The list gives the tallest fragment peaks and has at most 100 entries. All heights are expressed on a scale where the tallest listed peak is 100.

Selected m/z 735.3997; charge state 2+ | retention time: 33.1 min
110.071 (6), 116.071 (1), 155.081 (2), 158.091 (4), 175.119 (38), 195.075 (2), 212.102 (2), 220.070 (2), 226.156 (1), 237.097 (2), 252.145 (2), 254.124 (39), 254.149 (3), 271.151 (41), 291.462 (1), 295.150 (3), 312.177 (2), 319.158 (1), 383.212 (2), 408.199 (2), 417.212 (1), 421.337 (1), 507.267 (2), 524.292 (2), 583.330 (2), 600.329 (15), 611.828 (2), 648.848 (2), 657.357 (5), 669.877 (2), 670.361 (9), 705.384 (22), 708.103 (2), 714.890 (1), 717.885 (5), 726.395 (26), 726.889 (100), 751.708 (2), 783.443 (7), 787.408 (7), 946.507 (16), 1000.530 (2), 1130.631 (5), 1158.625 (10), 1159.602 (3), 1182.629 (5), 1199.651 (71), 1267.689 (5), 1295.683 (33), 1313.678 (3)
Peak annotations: 175.12: y1 +R, 312.18: y2 +H, 383.21: y3 +A, 583.33: y5 +LS, 670.36: y6 +S, 783.44: y7 +I, 946.51: y8 +Y, 1199.65: y11 +PGV, 600.33: y11^2+, 271.15: b2 +NR, 524.29: b5 +PGV, 1158.63: b11, 1295.68: b12 +H, 158.09: y1-17, 295.15: y2-17, 1182.63: y11-17, 254.12: b2-17, 408.20: b4-17, 507.27: b5-17, 1130.63: a11, 1267.69: a12, 726.40: parent-18^2+, 726.89: parent-17^2+, 155.08: int. PG, 254.15: int. PGV, 417.21: int. PGVY, 110.07: H immonium
Plausible peptides:
* NRPGVYISLSAHR	99%
Formula: C64H104N22O18; Matched intensity: 86%; Bonds covered: 8 of 12; Protein: Brain-specific serine protease 4 (PRSS22, Q9GZN4); Taxon: Homo sapiens; Neutral mass: 1468.785 Da; Residues whose order the peaks leave open: N1-R2, P3-V5, L9-S10

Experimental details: Sample from Homo sapiens. Digestion protease: trypsin. The experiment used HCD for fragmentation.